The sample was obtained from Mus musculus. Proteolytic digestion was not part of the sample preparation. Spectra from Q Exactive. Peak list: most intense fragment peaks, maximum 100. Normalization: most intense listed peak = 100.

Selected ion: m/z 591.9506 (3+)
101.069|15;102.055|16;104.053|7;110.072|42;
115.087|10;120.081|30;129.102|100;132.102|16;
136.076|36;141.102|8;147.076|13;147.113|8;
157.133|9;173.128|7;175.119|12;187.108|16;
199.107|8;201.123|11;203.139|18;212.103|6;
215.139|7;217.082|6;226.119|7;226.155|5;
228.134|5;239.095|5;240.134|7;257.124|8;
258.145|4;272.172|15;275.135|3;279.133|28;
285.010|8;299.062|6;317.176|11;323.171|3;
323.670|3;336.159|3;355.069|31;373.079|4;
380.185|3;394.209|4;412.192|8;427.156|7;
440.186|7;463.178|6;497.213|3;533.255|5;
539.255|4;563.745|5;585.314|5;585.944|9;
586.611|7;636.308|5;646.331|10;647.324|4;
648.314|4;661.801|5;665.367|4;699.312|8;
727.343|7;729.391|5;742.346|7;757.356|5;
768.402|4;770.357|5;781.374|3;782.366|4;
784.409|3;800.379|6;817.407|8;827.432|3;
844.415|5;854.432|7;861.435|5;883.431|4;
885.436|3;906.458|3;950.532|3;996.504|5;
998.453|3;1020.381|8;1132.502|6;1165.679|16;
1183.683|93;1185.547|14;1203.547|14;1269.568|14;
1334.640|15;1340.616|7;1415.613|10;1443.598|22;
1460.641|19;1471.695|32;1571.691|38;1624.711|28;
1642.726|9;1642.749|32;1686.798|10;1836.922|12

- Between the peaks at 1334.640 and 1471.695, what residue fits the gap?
  Spacing 137.055 -> histidine (H), residue mass 137.059.

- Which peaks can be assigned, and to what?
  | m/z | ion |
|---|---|
| 102.06 | immonium E |
| 104.05 | immonium M |
| 110.07 | immonium H |
| 132.10 | y_1 |
| 147.08 | a_2 |
| 203.14 | y_2 |
| 412.19 | a_5 |
| 440.19 | b_5 |
| 497.21 | b_6 |
| 563.75 | b_12^2 |
| 585.94 | parent-18^3 |
| 727.34 | y_13-18^2 |
| 800.38 | y_15^2 |
| 1334.64 | y_12 |
| 1415.61 | a_14 |
| 1443.60 | b_14 |
| 1471.70 | y_13 |
| 1571.69 | b_15 |
| 1624.71 | b_16-18 |
| 1642.75 | b_16 |
| 1686.80 | y_16 |

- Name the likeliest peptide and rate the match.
  1. SSGAHGEEGSARMWKAL: confident, 99%

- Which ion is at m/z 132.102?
  For m/z 132.102, the assignment is y_1: the last residue (L), charge 1+.